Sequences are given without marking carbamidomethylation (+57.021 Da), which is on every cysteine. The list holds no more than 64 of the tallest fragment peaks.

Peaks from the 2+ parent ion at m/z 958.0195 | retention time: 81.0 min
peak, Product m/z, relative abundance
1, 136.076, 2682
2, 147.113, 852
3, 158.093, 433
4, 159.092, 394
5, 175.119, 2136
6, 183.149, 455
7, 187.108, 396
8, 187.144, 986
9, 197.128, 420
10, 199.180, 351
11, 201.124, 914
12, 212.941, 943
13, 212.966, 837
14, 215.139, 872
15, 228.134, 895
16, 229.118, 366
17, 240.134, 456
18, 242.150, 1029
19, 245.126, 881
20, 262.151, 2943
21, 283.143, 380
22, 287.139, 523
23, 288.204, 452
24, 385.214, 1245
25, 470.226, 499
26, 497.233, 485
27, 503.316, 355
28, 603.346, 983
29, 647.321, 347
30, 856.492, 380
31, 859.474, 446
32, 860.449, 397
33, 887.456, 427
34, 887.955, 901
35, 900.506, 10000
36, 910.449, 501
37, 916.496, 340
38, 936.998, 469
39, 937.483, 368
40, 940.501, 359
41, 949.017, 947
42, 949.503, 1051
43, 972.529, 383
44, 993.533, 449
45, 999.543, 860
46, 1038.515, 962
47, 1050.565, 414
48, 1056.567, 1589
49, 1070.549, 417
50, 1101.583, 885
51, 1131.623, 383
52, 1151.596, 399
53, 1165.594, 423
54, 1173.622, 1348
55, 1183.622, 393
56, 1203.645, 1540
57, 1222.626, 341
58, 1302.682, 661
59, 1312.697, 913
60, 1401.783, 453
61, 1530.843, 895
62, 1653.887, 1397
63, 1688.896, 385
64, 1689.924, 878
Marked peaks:
mz,ion
175.119,y1+
262.151,y2+
603.346,y5+
999.543,y9+
1056.567,y10+
1203.645,y11+
1302.682,y12+
1401.783,y13+
1530.843,y14+
900.506,y16++
229.118,b2+
385.214,b3+
859.474,b7+
916.496,b8+
1070.549,b10+
1312.697,b12+
1653.887,b15+
158.093,y1-NH3+
245.126,y2-NH3+
497.233,b4-NH3+
201.124,a2+
949.017,p-H2O++
949.503,p-NH3++
Best candidate: DLREVVFGPGIELVESR - 99%
PTMs: none
Formula: C85H139N23O27
Calculated monoisotopic mass: 1914.0211 Da
Matched intensity: 56%
Bonds covered: 12 of 16
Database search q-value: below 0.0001
Order taken from the database: P9-G10, I11-E12, L13-E15

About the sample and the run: Derived from Dreissena polymorpha. Proteins run briefly into SDS-PAGE, excised as a single band, trypsin digested; peptides analysed by LC-MS/MS on a Q Exactive HF. Protease used: trypsin.